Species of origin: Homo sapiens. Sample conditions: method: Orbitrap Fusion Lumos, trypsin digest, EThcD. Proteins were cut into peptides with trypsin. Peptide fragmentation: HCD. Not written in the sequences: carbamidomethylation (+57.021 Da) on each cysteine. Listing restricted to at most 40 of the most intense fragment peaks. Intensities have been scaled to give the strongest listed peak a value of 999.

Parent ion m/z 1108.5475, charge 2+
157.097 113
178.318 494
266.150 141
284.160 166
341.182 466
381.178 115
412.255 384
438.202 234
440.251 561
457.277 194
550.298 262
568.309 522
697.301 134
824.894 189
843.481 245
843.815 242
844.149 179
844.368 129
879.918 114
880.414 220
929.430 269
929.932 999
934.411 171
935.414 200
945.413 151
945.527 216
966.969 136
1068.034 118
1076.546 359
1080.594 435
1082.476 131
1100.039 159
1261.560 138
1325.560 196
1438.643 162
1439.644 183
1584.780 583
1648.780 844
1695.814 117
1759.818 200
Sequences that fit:
#1 SPVGVQPILNEHTFCVGM[+15.9949]SK (prob. 0.99)
PTMs: oxidation on M18 | Elemental formula: C96H154N26O30S2 | Theoretical neutral mass: 2215.0766 Da | Explained intensity: 64% | Bond coverage: 12 of 19 | Protein: Haptoglobin-related protein (HPR, P00739) | Species: Homo sapiens | Observed mass: 2215.080 Da
Assignments: 157.097 (a_2), 266.150 (b_3-H2O), 284.160 (b_3), 341.182 (b_4), 381.178 (y_3), 412.255 (a_5), 438.202 (y_4), 440.251 (b_5), 550.298 (b_6-H2O), 568.309 (b_6), 697.301 (y_6), 824.894 (y_14 2+), 844.368 (y_7), 879.918 (y_15-H2O 2+), 880.414 (y_15-NH3 2+), 945.413 (y_8), 966.969 (y_17 2+), 1076.546 (parent-CH4SO 2+), 1082.476 (y_9), 1100.039 (parent-NH3 2+), 1261.560 (y_11-CH4SO), 1325.560 (y_11), 1438.643 (y_12), 1439.644 (y_12 M+1), 1584.780 (y_14-CH4SO), 1648.780 (y_14), 1759.818 (y_15-NH3)